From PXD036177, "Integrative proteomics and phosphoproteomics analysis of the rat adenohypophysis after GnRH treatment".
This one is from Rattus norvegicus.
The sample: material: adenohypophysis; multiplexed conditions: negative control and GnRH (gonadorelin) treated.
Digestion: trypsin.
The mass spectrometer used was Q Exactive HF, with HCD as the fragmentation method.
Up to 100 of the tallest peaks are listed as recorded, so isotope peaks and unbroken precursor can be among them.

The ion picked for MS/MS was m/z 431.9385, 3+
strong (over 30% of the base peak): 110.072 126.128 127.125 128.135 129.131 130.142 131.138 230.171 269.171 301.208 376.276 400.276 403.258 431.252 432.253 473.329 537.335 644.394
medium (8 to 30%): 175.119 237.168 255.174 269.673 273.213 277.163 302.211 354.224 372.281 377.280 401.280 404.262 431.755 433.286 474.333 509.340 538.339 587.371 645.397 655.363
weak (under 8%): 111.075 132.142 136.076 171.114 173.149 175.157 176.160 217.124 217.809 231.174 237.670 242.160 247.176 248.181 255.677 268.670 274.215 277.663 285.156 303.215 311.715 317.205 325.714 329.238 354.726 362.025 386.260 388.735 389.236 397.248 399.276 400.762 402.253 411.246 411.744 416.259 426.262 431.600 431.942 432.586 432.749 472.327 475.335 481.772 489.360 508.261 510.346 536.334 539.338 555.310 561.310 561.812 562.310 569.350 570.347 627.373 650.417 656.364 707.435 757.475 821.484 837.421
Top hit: [+229.1629]-AVHIGNPK[+229.1629] (prob. 90%)
Mods: a TMT 6/10/11-plex tag on the N-terminus and a TMT 6/10/11-plex tag on K8
Chemical formula: C53[13C]8H102N14[15N]2O14
Explained intensity: 70%
Neutral mass: 1292.794 Da
Stretches of unproven order: none
Peaks accounted for:
- 110.072: H immonium
- 111.075: H immonium M+1
- 126.128: reporter ion
- 127.125: reporter ion
- 128.135: reporter ion
- 129.131: reporter ion
- 130.142: reporter ion
- 131.138: reporter ion
- 132.142: reporter ion M+1
- 171.114: int IG
- 230.171: whole tag
- 231.174: whole tag M+1
- 237.168: y2++
- 237.670: y2++ M+1
- 269.171: b3++
- 269.673: b3++ M+1
- 273.213: a1
- 285.156: int IGN
- 301.208: b1
- 325.714: b4++
- 354.224: b5++
- 354.726: b5++ M+1
- 372.281: a2
- 376.276: y1
- 377.280: y1 M+1
- 400.276: b2
- 401.280: b2 M+1
- 411.246: b6++
- 411.744: b6++ M+1
- 426.262: parent-NH3+++
- 431.942: parent+++
- 473.329: y2
- 474.333: y2 M+1
- 475.335: y2 M+2
- 509.340: a3
- 510.346: a3 M+1
- 537.335: b3
- 538.339: b3 M+1
- 539.338: b3 M+2
- 570.347: y3-NH3
- 587.371: y3
- 627.373: y4-NH3
- 644.394: y4
- 645.397: y4 M+1
- 650.417: b4
- 707.435: b5
- 757.475: y5
- 821.484: b6